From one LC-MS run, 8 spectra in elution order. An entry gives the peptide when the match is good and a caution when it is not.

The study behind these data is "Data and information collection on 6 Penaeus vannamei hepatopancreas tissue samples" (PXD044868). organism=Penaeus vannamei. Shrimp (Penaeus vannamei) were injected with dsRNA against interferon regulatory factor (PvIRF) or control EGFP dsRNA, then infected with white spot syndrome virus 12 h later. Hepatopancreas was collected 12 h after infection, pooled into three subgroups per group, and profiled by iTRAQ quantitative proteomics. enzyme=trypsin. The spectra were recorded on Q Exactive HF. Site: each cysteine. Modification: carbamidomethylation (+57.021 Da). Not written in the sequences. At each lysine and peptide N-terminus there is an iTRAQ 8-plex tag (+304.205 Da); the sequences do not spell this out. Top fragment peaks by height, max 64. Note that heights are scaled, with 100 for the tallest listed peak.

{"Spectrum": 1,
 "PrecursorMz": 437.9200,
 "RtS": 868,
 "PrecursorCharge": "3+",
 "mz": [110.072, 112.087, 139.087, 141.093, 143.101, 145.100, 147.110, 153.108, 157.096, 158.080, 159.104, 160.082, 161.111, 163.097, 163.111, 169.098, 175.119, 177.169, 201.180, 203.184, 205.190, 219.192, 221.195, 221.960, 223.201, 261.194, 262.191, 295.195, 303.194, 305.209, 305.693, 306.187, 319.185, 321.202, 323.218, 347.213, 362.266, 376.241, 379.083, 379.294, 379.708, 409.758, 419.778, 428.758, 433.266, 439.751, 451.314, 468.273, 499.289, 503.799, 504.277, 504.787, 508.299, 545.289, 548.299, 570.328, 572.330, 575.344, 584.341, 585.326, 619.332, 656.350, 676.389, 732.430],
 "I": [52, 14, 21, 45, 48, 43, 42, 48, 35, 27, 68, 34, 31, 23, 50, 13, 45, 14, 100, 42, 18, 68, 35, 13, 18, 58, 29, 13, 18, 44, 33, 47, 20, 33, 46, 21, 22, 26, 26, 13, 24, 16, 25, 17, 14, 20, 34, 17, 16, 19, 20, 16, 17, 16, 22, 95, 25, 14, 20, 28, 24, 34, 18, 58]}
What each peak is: 112.087 is imm(R-NH3), 175.119 is y1, 347.213 is y6²⁺, 439.751 is y9²⁺, 508.299 is y4-NH3, 548.299 is b3, 619.332 is b4, 676.389 is y6-NH3
Best candidate: EGGAPAPRPR, probability 60%

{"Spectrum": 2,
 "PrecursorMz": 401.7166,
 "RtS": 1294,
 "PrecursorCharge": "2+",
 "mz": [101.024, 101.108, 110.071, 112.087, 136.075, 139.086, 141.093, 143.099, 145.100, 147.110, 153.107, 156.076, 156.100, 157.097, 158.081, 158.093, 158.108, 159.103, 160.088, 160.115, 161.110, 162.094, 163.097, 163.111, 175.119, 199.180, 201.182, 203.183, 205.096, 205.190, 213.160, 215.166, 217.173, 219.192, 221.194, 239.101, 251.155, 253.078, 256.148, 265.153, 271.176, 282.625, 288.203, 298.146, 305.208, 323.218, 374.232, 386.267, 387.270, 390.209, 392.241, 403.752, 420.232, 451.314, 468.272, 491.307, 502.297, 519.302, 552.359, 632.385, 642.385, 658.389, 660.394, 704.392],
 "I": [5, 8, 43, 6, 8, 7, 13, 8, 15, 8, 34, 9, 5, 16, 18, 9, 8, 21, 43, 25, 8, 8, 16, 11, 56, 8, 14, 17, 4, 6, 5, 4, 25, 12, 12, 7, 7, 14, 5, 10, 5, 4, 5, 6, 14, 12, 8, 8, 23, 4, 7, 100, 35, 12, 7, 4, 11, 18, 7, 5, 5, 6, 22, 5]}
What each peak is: no ion series assigned
Best candidate: unknown

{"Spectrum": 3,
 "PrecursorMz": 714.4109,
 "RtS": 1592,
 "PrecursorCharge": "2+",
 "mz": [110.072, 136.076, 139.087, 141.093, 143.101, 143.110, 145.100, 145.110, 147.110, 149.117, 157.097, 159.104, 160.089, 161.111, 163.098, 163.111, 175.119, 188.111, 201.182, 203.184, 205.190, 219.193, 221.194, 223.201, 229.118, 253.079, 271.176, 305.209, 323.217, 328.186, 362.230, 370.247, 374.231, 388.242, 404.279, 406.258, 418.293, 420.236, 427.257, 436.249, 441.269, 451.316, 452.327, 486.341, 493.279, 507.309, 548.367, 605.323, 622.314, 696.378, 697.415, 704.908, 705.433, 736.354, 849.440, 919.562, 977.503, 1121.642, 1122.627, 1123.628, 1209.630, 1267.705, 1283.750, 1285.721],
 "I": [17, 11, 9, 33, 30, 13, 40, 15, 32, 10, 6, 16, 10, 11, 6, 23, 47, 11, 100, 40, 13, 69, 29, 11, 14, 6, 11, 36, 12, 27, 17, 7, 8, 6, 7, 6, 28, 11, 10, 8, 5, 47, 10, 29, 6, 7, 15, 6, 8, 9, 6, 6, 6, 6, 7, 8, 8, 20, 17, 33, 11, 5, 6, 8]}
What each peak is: 305.209 is intact tag, 362.230 is b1, 451.316 is y1, 493.279 is b2, 622.314 is b3, 736.354 is b5, 849.440 is b6, 977.503 is b7
Best candidate: GMEGGLQK, probability 80%

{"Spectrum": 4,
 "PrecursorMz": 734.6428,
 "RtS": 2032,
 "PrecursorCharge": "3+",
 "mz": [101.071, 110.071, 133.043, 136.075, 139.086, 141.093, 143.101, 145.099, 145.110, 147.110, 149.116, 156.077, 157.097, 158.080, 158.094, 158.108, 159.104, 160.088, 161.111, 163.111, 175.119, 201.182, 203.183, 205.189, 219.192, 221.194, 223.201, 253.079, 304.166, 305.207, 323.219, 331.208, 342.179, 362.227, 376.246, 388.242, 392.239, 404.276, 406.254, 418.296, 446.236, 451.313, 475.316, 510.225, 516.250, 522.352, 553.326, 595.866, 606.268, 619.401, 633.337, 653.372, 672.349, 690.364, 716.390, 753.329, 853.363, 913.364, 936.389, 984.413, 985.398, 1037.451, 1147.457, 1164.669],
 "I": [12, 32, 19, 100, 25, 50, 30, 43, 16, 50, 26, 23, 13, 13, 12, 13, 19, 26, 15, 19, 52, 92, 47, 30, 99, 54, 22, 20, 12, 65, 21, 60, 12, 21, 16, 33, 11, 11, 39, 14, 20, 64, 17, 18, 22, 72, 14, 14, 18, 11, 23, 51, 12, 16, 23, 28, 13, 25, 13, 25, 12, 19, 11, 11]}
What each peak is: 133.043 is imm(C(cam)), 136.075 is imm(Y), 158.094 is y1-NH3, 175.119 is y1, 331.208 is y3, 406.254 is b1, 446.236 is y4, 606.268 is y5, 753.329 is y6, 853.363 is b5, 913.364 is y7, 936.389 is b6-H2O, 984.413 is y8, 1037.451 is b7-H2O, 1147.457 is y9
Best candidate: TCDDGTTYACFCDGVR, probability 99%
Intensity explained: 25%

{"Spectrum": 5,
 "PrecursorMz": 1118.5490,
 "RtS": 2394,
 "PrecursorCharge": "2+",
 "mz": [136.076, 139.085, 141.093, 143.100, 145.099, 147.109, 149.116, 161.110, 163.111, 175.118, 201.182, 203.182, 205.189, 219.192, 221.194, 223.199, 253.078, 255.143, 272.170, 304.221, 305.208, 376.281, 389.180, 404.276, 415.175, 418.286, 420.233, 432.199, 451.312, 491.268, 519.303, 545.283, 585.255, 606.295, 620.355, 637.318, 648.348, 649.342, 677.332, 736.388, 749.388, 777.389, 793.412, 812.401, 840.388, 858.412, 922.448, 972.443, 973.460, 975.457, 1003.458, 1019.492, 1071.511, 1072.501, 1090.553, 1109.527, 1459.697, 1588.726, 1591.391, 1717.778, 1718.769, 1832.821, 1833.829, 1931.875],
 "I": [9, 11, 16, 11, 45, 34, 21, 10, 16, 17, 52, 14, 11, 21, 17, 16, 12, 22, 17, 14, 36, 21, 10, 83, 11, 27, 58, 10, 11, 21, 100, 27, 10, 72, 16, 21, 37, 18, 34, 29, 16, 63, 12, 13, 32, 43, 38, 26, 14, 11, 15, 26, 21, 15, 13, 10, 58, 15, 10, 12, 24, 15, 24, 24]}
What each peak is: 136.076 is imm(Y), 175.118 is y1, 255.143 is y2-NH3, 272.170 is y2, 376.281 is a1, 389.180 is int. PYQ, 404.276 is b1, 415.175 is y3-NH3, 432.199 is y3, 519.303 is b2, 545.283 is y4, 620.355 is a3, 648.348 is b3, 777.389 is b4, 840.388 is y7-H2O, 858.412 is y7, 972.443 is y8, 1019.492 is b6-H2O, 1071.511 is y9, 1109.527 is prec-H2O²⁺, 1459.697 is y12, 1588.726 is y13, 1717.778 is y14, 1832.821 is y15, 1833.829 is y15 iso1
Best candidate: VDEEPYQVNPSELCPR, probability 99%
Intensity explained: 46%

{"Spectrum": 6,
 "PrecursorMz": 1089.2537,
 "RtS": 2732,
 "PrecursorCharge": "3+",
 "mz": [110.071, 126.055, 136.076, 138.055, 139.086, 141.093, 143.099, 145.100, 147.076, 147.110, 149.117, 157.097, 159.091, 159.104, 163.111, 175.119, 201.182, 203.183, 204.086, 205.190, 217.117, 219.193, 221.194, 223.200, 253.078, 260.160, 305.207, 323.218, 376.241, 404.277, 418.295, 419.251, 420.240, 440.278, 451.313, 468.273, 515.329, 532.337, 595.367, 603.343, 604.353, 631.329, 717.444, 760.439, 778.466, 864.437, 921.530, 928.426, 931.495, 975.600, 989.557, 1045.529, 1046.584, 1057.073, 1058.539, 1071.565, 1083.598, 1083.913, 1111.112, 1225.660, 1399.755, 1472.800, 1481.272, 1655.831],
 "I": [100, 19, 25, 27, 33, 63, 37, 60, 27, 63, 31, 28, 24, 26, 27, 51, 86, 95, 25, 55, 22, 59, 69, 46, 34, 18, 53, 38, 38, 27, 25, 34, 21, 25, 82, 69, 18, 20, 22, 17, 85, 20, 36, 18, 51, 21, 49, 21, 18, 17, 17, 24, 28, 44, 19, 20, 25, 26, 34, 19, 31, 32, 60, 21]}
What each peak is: 136.076 is imm(Y), 159.091 is imm(W), 175.119 is y1, 440.278 is a1, 468.273 is b1, 515.329 is y4, 603.343 is a2, 631.329 is b2, 778.466 is y10²⁺, 989.557 is y14²⁺, 1045.529 is b5, 1046.584 is y15²⁺, 1083.598 is prec-NH3³⁺, 1111.112 is y16²⁺, 1399.755 is y20²⁺
Best candidate: YYWIDENPIPDREPKPELINR, probability 90%
Intensity explained: 19%

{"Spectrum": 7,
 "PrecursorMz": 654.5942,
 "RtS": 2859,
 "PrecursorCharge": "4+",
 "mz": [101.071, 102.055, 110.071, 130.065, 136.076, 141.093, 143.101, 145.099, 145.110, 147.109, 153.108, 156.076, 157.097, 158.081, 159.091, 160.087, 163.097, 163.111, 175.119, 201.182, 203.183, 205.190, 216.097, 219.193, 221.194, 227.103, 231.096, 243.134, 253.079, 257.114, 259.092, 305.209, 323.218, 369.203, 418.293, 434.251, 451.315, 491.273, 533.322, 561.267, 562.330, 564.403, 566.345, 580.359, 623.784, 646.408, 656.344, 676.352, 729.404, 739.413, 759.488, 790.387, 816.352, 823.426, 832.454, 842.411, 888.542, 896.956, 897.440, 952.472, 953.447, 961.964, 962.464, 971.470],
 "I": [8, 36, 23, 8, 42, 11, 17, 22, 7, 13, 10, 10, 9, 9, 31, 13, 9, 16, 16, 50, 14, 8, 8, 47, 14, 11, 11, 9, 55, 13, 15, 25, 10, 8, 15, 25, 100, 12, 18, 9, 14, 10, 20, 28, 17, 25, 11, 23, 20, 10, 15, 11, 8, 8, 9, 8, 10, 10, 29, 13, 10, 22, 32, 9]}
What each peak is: 101.071 is imm(Q), 102.055 is imm(E), 159.091 is imm(W), 434.251 is b1, 451.315 is y1, 580.359 is y2, 676.352 is b3, 739.413 is y10²⁺, 790.387 is b10²⁺, 823.426 is b4, 832.454 is y11²⁺, 896.956 is y12²⁺, 897.440 is b12²⁺, 952.472 is b5, 953.447 is b13-NH3²⁺, 961.964 is b13²⁺, 962.464 is b13²⁺ iso1
Best candidate: EQNFEWGLRDVDELEK, probability 99%
Intensity explained: 35%

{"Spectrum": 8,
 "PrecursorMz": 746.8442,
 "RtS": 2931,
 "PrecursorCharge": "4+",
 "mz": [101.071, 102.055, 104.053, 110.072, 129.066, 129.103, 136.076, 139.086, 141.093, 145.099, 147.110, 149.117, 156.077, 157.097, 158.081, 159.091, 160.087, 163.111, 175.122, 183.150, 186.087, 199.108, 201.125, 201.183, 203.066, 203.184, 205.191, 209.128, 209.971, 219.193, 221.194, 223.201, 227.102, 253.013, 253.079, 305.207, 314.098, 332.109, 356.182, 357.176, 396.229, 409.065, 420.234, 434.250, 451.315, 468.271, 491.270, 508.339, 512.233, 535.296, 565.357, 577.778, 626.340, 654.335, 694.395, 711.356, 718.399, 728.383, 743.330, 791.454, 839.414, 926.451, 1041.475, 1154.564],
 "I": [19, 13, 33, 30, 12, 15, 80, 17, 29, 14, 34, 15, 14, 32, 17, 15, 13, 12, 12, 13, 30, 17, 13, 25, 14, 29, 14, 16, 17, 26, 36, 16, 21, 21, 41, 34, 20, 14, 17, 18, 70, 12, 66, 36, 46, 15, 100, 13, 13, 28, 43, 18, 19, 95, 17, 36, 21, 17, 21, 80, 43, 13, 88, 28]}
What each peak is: 101.071 is imm(Q), 102.055 is imm(E), 104.053 is imm(M), 129.066 is int. AG, 136.076 is imm(Y), 186.087 is int. GQ, 199.108 is int. PE-CO, 203.066 is int. DS, 227.102 is int. PE, 396.229 is y5²⁺, 420.234 is b1, 451.315 is y1, 491.270 is b2, 508.339 is y2, 565.357 is y3, 626.340 is a3, 654.335 is b3, 694.395 is y4, 711.356 is b4, 791.454 is y5, 839.414 is b5
Best candidate: DAYGQNDIDDSM(+15.99)ICAGM(+15.99)PEGGK, probability 90%
Intensity explained: 48%